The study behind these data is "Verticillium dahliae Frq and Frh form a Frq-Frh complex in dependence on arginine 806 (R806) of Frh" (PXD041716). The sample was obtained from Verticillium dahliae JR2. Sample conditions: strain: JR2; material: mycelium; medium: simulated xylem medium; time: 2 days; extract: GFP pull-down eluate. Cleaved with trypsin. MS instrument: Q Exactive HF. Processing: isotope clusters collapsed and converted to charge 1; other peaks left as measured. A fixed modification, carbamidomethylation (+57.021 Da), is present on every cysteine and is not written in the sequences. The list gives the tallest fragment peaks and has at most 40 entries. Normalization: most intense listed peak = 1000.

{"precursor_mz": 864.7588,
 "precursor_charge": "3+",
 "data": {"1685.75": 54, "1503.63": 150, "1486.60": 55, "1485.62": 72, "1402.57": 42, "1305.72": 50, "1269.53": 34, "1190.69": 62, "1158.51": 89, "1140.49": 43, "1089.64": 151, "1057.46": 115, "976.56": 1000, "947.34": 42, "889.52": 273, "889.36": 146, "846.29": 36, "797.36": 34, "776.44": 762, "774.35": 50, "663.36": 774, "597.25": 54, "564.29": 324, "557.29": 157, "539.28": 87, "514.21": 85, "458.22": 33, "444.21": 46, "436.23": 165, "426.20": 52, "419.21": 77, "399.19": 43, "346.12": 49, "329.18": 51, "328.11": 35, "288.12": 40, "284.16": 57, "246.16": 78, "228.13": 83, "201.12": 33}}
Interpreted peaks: 246.16: y2, 436.23: y3, 564.29: y4, 663.36: y5, 776.44: y6, 889.52: y7, 976.56: y8, 1089.64: y9, 1190.69: y10, 1305.72: y11, 228.13: b3, 329.18: b4, 444.21: b5, 557.29: b6, 774.35: b8, 1057.46: b11, 1158.51: b12, 1402.57: b14, 1503.63: b15, 419.21: y3-NH3, 426.20: b5-H2O, 539.28: b6-H2O, 1269.53: b13-H2O, 1485.62: b15-H2O, 1685.75: b17-H2O, 201.12: int(IS), 288.12: int(ATD), 328.11: int(TED-H2O), 346.12: int(TED), 399.19: int(PATE), 514.21: int(PATED)
Matches:
1) GVATDLGCDPATEDTISLIVQW(kyn)AR: 90%
PTMs: oxidation to kynurenine on W22
Chemical formula: C110H178N30O40S
Precursor error: +0.3 ppm
Backbone bonds with an ion: 17 of 23
Protein: Gfo/Idh/MocA-like oxidoreductase N-terminal domain-containing protein (BJF96_g6071, A0A2J8C1F0)
Taxon: Verticillium dahliae
Measured neutral mass: 2591.255 Da
Order not shown by the fragments: G1-A3, G7-C8, D9-A11, A23-R24